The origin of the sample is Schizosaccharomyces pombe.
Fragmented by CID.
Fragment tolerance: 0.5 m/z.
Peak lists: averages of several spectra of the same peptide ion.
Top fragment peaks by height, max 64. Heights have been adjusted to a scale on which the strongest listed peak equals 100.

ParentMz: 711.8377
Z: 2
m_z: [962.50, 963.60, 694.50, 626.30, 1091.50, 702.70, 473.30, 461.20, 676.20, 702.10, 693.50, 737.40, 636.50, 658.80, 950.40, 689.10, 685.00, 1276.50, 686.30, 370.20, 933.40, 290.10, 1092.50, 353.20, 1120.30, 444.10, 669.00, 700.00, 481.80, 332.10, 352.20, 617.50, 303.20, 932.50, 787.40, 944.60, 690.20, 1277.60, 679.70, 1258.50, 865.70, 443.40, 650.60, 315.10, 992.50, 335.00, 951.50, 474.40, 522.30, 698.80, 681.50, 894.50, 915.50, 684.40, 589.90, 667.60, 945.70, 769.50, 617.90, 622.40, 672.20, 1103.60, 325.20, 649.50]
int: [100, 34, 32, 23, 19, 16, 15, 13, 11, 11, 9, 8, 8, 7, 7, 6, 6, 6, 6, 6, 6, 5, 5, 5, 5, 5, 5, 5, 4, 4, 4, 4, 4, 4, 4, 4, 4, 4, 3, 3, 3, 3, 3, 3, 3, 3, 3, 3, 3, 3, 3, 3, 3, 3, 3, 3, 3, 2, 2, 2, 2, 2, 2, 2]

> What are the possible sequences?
{"GNC(cam)EPQTYGLGVK": "99%"}

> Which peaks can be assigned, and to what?
303.20 is y_3 | 315.10 is b_3-NH3 | 332.10 is b_3 | 444.10 is b_4-NH3 | 461.20 is b_4 | 473.30 is y_5 | 474.40 is y_5 M+1 | 626.30 is y_11^2 | 636.50 is y_6 | 686.30 is b_6 | 702.70 is precursor-H2O^2 | 737.40 is y_7 | 787.40 is b_7 | 933.40 is b_8-NH3 | 944.60 is y_9-H2O | 945.70 is y_9-H2O M+1 | 950.40 is b_8 | 951.50 is b_8 M+1 | 962.50 is y_9 | 963.60 is y_9 M+1 | 1091.50 is y_10 | 1258.50 is b_12-H2O | 1276.50 is b_12 | 1277.60 is b_12 M+1